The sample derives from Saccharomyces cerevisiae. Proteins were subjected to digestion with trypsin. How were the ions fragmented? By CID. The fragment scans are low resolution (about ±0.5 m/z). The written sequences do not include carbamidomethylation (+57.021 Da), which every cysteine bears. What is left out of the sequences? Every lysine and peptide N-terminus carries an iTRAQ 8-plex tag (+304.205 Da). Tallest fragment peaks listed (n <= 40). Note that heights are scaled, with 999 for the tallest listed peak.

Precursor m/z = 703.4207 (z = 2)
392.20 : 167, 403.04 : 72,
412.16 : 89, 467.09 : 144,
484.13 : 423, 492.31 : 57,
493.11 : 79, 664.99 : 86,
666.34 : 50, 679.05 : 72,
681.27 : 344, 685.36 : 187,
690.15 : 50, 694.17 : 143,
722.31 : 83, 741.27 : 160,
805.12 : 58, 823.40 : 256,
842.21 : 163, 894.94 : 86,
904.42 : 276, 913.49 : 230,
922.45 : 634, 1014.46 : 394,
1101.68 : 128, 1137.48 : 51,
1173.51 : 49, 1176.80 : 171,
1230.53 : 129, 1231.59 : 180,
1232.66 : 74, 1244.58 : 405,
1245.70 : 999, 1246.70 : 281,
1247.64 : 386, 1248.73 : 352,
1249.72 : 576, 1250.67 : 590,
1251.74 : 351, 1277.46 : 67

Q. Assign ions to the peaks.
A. 484.13 y4, 741.27 y7, 842.21 y8, 913.49 y9, 1014.46 y10, 392.20 b1, 493.11 b2, 664.99 b4, 722.31 b5, 823.40 b6, 922.45 b7, 1231.59 b10, 467.09 y4-NH3, 666.34 y6-H2O, 904.42 b7-H2O, 694.17 precursor-H2O++, 1232.66 b10 M+1

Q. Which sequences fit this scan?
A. STATGTVPVLR
How sure: 99%

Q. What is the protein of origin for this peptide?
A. AP-3 complex subunit mu (APM3, P38153), residues 402 to 412.

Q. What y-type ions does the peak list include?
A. y4, y7, y8, y9 and y10.

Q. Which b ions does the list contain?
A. b1, b2, b4, b5, b6, b7 and b10.